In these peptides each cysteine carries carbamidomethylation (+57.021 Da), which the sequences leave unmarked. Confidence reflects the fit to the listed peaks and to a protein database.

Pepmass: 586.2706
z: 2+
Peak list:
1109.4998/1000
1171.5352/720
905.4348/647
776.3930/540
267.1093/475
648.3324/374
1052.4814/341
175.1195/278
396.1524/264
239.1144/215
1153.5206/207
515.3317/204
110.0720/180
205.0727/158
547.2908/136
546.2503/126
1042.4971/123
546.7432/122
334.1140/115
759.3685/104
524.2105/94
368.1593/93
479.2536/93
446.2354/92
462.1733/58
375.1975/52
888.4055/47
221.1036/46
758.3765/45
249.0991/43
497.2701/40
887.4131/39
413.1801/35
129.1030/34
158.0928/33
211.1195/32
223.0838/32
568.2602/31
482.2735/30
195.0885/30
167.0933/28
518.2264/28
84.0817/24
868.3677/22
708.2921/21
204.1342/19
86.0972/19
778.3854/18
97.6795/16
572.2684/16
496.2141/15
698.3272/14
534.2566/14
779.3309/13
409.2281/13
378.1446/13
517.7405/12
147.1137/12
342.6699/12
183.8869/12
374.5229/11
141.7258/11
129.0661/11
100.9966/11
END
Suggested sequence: [Formyl]-THEQTTAAER [55%]; alternatively T[Formyl]HEQTTAAER [30%]
Interpreted peaks (top candidate):
ion	m/z
H immonium	110.0720
y1-NH3	158.0928
y1	175.1195
a2	239.1144
b2-H2O	249.0991
b2	267.1093
a3	368.1593
y3	375.1975
b3-H2O	378.1446
b3	396.1524
y4	446.2354
a4	496.2141
b4	524.2105
y5	547.2908
y6	648.3324
b6-H2O	708.2921
y7-H2O	758.3765
y7-NH3	759.3685
y7	776.3930
b7-H2O	779.3309
y8-NH3	888.4055
y8	905.4348
y9	1042.4971
p	1171.5352

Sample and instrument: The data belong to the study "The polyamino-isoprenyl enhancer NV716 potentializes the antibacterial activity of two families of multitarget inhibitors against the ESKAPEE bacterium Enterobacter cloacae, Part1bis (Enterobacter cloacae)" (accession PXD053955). This one is from Enterobacter cloacae. Digestion was done with trypsin. The measurements were made on Q Exactive Plus. Fragment peaks have been charge-reduced to 1+ wherever their charge could be determined.